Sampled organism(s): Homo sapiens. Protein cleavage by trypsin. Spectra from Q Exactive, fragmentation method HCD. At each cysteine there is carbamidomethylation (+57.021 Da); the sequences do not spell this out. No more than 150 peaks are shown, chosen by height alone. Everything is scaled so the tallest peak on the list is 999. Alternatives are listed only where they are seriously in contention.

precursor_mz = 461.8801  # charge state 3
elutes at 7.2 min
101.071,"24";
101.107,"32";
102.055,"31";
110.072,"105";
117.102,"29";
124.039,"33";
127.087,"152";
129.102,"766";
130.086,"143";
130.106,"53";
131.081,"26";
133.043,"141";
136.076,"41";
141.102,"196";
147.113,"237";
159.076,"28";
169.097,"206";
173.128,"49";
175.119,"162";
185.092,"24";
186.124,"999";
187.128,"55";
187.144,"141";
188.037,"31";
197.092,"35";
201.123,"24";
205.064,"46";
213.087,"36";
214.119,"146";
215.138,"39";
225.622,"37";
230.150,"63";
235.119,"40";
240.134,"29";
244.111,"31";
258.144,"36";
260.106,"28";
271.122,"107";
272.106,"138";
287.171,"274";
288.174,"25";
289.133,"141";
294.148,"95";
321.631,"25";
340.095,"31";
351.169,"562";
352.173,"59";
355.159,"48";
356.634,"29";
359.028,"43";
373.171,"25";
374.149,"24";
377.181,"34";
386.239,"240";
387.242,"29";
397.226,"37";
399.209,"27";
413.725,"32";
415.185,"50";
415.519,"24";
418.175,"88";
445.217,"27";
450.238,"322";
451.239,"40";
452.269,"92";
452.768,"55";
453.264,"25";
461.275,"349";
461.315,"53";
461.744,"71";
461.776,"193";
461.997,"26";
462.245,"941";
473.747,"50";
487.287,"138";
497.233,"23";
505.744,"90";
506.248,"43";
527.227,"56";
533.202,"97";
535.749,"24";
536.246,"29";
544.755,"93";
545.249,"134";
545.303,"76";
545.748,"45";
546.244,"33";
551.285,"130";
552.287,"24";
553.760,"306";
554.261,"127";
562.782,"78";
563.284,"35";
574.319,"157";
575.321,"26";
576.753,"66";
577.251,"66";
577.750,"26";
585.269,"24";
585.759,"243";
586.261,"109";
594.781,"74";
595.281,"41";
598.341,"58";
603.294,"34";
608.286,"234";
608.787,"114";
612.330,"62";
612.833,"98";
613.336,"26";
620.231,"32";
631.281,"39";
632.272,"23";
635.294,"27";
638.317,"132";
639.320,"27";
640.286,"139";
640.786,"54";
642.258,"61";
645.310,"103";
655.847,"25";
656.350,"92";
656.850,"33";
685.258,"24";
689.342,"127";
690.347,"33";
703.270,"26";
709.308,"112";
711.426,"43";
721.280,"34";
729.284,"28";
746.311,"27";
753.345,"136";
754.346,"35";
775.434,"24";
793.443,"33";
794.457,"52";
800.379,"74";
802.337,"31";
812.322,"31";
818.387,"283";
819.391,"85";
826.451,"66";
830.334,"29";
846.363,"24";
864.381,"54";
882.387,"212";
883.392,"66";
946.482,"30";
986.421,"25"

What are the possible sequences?
* NVCKEN[Deamidated]STVGM[Oxidation]K: near certain

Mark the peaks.
101.107 -> K immonium; 102.055 -> E immonium; 129.102 -> y1-H2O; 130.086 -> y1-NH3; 130.106 -> y1-H2O+i; 133.043 -> C(cam) immonium; 147.113 -> y1; 186.124 -> a2; 187.128 -> a2+i; 197.092 -> b2-NH3; 214.119 -> b2; 225.622 -> y4^2; 230.150 -> y2-CH4SO; 240.134 -> int. TVG-H2O; 258.144 -> int. TVG; 287.171 -> y3-CH4SO; 288.174 -> y3-CH4SO+i; 294.148 -> y2; 351.169 -> y3; 352.173 -> y3+i; 355.159 -> int. KEN[Deamidated]-H2O; 373.171 -> int. KEN[Deamidated]; 374.149 -> b3; 386.239 -> y4-CH4SO; 387.242 -> y4-CH4SO+i; 418.175 -> int. CKE; 450.238 -> y4; 451.239 -> y4+i; 473.747 -> y9-CH4SO^2; 487.287 -> y5-CH4SO; 497.233 -> y9-NH3^2; 505.744 -> y9^2; 506.248 -> y9^2+i; 533.202 -> int. CKEN[Deamidated]; 551.285 -> y5; 552.287 -> y5+i; 553.760 -> y10-CH4SO^2; 554.261 -> y10-CH4SO^2+i; 574.319 -> y6-CH4SO; 575.321 -> y6-CH4SO+i; 576.753 -> y10-H2O^2; 577.251 -> y10-H2O^2+i; 577.750 -> y10-H2O^2+2i; 585.759 -> y10^2; 586.261 -> y10^2+i; 603.294 -> a5; 631.281 -> b5; 635.294 -> y11^2; 638.317 -> y6; 639.320 -> y6+i; 689.342 -> y7-CH4SO; 690.347 -> y7-CH4SO+i; 729.284 -> b6-NH3; 746.311 -> b6; 753.345 -> y7; 754.346 -> y7+i; 818.387 -> y8-CH4SO; 819.391 -> y8-CH4SO+i; 864.381 -> y8-H2O; 882.387 -> y8; 883.392 -> y8+i; 946.482 -> y9-CH4SO

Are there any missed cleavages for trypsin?
Missed sites: 1, after K4.

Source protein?
Inactive ADP-ribosyltransferase ARH2 (ADPRHL1, Q8NDY3), residues 21 to 32.

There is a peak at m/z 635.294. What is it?
m/z 635.294 is identified as y11^2, representing the last 11 residues (VCKENSTVGMK), charge 2+.

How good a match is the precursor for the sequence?
The calculated value is m/z 461.8796, and the resulting error is +1.1 ppm.